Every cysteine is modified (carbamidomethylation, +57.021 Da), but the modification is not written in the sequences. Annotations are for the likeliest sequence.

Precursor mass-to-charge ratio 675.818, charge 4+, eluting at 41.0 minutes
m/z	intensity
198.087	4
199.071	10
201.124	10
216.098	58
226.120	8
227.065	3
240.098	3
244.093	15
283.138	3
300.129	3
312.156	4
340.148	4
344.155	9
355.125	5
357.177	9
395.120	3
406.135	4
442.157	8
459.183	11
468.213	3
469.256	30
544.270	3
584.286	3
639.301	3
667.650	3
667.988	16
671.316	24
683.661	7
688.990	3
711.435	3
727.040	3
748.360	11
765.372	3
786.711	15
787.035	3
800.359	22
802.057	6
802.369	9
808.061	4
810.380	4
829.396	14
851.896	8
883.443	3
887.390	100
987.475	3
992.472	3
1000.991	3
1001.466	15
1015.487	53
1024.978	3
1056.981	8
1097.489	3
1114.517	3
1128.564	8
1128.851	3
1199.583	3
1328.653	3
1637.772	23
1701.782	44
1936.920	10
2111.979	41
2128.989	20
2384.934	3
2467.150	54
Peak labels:
198.087,b2-H2O
199.071,b2-NH3
216.098,b2
244.093,internal QD
300.129,internal QGN
344.155,b3
357.177,internal QDI
442.157,b4-NH3
459.183,b4
469.256,y3
584.286,y4
667.650,y17(3+)
671.316,y5
800.359,y6
887.390,y7
992.472,y17-NH3(2+)
1015.487,y8
1128.564,y9
1328.653,y11
1637.772,y14-CH4SO
1701.782,y14
2111.979,y18-NH3
2128.989,y18
2467.150,y21-H2O
Putative peptide: SQQDIQGNKPM(ox)EEALKSESDFFR
Conf.: confident, 99%
Mods: oxidation on M11; Backbone bonds with an ion: 14 of 22; Precursor neutral mass: 2699.243 Da

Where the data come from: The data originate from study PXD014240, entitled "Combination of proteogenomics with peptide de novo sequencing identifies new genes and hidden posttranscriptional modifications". Sample: Sordaria macrospora. Conditions of this sample: strain: R19027 (wild type); genotype: wild type; genome: PRJNA391581; material: mycelium; time: 7 days; medium: BMM liquid medium; method: trypsin digestion, pH 8. Digestion of the proteins employed trypsin.